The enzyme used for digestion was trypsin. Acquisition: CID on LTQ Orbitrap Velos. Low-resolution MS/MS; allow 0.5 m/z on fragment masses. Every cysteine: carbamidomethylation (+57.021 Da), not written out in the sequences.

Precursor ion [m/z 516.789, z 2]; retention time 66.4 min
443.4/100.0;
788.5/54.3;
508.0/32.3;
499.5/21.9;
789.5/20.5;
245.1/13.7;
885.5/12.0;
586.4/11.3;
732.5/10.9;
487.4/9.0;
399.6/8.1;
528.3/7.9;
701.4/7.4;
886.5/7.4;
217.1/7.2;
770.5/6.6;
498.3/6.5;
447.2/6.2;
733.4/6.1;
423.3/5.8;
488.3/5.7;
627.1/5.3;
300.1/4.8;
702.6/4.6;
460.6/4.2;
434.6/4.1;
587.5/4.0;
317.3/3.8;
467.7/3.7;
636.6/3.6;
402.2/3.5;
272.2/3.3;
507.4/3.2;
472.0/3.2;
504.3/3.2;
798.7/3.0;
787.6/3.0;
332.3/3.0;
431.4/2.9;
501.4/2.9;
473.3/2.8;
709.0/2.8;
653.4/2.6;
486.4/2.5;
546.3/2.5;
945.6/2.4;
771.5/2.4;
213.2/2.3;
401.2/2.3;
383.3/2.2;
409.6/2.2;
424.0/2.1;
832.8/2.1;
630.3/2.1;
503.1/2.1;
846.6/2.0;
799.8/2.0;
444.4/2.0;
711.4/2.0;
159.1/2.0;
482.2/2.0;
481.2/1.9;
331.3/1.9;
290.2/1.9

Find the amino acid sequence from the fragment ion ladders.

Since the precursor at m/z 516.789 has charge 2+, its neutral mass is 1031.563 Da.

From a start of water plus a proton (19.018), the y ions read from the C-terminal end:
y? 317.3: +298.3 = a gap that this step does not resolve
y? 487.4: +170.1 = maybe A + V, or G + L/I; order not shown
y? 586.4: +99.0 = V
y? 701.4: +115.0 = D
y? 788.5: +87.1 = S
y? 885.5: +97.0 = P
MH+ - last y ion: 147.1 = F

Take a proton (1.007) as the start and read the b series from the N-terminus:
b2 245.1: +244.1 = maybe D + E, or F + P, or L/I + M, or M(+15.99) + P; order not shown
b4 447.2: +202.1 = maybe A + M, or D + S, or T + T; order not shown
b5 546.3: +99.1 = V
b? 886.5: +340.2 = a gap that this step does not resolve
Between the last b ion and the whole peptide (MH+ - H2O): 128.1 = K/Q

Joining the ladders at b 886.5 and y 317.3: 170.2 = maybe A + V, or G + L/I; order not shown

So far the sequence reads FPSDV{170.1}{170.2}(K/Q), with masses in place of the unread parts.

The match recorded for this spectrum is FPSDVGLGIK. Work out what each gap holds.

170.1: GL, 170.106 by calculation
170.2: GI, 170.106 by calculation
Peptide mass: 1031.565 Da (calculated).

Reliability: 0.99
Assigned peaks: y3 +GIK 317.3, y5 +GL 487.4, y6 +V 586.4, y7 +D 701.4, y8 +S 788.5, y9 +P 885.5, y9^2 443.4, b2 +FP 245.1, b4 +SD 447.2, b5 +V 546.3, b9 886.5, y8-18 770.5, b5-18 528.3, a2 217.1, parent-18^2 508.0, y6 iso1 587.5, y8 iso1 789.5